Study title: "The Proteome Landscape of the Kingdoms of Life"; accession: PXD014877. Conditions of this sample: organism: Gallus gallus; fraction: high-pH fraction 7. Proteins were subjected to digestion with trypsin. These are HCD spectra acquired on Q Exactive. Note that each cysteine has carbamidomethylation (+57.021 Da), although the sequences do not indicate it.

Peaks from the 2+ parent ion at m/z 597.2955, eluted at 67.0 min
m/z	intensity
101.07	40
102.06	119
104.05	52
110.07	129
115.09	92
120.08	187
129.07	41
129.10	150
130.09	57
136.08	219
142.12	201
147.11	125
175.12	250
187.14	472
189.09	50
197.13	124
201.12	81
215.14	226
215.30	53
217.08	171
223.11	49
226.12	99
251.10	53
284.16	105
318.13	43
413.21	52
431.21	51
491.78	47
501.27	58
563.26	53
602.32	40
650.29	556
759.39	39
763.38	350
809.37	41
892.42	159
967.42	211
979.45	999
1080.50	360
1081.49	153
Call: ITSEISQMER (confidence 99%)
PTMs: none; Monoisotopic mass: 1192.5758 Da; Precursor error: +0.6 ppm
Fragment matches: 175.12 y1, 563.26 y4, 650.29 y5, 763.38 y6, 892.42 y7, 979.45 y8, 1080.50 y9, 215.14 b2, 431.21 b4, 759.39 b7, 197.13 b2-H2O, 284.16 b3-H2O, 413.21 b4-H2O, 187.14 a2, 189.09 int(TS), 201.12 int(IS), 217.08 int(SE), 318.13 int(TSE), 101.07 immonium Q, 102.06 immonium E, 104.05 immonium M